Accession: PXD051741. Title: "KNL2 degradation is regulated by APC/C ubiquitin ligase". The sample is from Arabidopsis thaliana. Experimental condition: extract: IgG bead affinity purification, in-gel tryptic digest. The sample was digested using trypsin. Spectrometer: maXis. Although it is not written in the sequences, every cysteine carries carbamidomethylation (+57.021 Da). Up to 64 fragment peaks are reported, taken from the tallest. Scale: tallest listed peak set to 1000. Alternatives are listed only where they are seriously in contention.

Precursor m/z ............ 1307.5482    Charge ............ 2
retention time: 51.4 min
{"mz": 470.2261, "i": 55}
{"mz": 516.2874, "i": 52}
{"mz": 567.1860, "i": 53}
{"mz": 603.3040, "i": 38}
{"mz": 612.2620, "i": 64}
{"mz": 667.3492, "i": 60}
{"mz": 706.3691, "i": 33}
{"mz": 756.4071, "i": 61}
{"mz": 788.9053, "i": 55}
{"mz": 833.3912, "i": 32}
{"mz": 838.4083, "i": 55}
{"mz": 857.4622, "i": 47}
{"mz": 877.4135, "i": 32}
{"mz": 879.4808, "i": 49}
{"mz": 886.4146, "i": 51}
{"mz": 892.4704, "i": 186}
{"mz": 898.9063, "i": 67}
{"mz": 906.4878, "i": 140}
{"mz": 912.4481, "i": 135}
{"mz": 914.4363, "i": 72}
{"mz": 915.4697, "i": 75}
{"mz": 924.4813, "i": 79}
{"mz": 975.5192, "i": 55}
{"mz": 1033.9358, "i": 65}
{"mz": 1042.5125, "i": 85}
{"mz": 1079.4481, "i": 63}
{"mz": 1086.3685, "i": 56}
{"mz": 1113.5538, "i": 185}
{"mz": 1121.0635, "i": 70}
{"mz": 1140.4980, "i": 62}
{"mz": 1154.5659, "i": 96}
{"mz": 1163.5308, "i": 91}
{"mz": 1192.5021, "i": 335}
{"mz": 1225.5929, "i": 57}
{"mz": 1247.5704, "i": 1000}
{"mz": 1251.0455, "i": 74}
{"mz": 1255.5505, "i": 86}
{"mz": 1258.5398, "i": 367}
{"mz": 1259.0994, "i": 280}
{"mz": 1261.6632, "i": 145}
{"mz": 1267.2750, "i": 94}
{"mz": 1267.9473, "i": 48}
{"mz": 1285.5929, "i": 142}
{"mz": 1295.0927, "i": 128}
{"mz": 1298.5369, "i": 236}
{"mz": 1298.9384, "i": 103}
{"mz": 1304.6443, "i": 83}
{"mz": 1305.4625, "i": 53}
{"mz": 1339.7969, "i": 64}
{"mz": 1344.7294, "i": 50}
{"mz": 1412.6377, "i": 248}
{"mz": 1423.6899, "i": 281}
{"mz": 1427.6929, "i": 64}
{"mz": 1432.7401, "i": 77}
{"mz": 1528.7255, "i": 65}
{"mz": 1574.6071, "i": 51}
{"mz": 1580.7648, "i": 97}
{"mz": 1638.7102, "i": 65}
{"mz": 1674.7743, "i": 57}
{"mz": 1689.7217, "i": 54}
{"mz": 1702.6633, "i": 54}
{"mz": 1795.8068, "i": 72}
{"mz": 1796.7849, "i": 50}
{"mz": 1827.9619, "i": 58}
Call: DNPGLDDDDEDTSALESGTFNTASK
Match confidence: 0.90
Could also be: none
Modifications: none; Chemical formula: C105H160N28O50; Intensity explained: 12%; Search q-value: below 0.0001; Stretches of unproven order: D1-D6, D7-E10, D11-S13, L15-E16, S17-T19, F20-K25
Interpreted peaks: [(612.2620, "b_6+"), (667.3492, "y_6+"), (912.4481, "y_9+"), (1086.3685, "b_10+"), (1154.5659, "y_11+"), (1225.5929, "y_12+"), (1298.5369, "p-H2O++"), (1528.7255, "y_15+"), (1702.6633, "b_16+")]